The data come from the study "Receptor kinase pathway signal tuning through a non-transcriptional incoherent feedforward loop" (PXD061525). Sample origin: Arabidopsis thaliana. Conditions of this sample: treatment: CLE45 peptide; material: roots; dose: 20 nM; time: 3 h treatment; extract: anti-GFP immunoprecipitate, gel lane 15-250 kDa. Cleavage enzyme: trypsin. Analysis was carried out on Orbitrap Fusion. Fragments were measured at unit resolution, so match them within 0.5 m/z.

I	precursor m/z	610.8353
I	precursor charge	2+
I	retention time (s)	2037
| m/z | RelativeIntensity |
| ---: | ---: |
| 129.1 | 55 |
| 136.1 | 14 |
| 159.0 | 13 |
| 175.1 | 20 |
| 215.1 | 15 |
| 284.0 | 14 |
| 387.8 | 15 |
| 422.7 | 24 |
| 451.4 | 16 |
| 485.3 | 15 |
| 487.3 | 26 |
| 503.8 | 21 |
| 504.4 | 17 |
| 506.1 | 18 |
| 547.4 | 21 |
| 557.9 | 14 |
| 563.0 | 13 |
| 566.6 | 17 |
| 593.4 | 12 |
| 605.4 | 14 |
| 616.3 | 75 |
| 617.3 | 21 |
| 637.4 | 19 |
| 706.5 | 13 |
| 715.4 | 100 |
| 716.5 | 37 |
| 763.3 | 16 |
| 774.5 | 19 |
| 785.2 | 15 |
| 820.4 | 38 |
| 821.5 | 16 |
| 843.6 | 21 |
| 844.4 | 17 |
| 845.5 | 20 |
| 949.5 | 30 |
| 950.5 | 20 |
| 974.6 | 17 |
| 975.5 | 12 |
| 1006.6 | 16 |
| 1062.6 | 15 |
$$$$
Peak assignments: 175.1 is y(1) | 487.3 is y(5) | 616.3 is y(6) | 715.4 is y(7) | 843.6 is y(8) | 1006.6 is y(9) | 503.8 is y(9)^2+ | 215.1 is b(2) | 605.4 is b(5) | 136.1 is imm. Y | 617.3 is y(6) isotope | 716.5 is y(7) isotope
Putative peptide: VDYKVEAIAGR
Assignment confidence: confident
Modified residues: none | Formula: C54H89N15O17 | Monoisotopic mass: 1219.6561 Da | Explained intensity: 42%